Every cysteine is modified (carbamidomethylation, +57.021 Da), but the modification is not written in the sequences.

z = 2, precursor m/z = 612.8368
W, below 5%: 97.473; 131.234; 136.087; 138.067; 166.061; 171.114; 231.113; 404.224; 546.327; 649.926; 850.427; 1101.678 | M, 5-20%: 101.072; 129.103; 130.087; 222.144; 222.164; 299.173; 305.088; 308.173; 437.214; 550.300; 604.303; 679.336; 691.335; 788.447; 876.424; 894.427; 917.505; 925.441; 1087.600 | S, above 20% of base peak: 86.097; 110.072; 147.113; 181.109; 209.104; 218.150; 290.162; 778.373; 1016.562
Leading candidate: HAVELENTIAK
Posterior probability: 0.99
Error: +6.6 ppm
Bond coverage: 9 of 10
Protein: 5-aminolevulinate synthase (SMACR_05362, A0A8S8ZPQ8)
Precursor neutral mass: 1223.659 Da
Residues whose order the peaks leave open: N7-T8
Annotation: imm(H) = 110.072 | b2 = 209.104 | a2 = 181.109 | imm(L/I) = 86.097 | y1 = 147.113 | y2 = 218.150 | b3-H2O = 290.162 | y9 = 1016.562 | y1-H2O = 129.103 | b6 = 679.336 | b8 = 894.427 | b3 = 308.173 | y1-NH3 = 130.087 | b5 = 550.300 | b8-H2O = 876.424 | b4 = 437.214 | y8 = 917.505 | y7 = 788.447 | y10 = 1087.600 | internal AV = 171.114 | y5 = 546.327

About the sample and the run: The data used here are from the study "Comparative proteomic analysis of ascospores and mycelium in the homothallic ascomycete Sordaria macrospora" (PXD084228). The specimen is from Sordaria macrospora. Recorded for this sample: genotype: wild type; medium: SWG medium. The digestion used trypsin. Data were collected with HCD fragmentation on Q Exactive HF.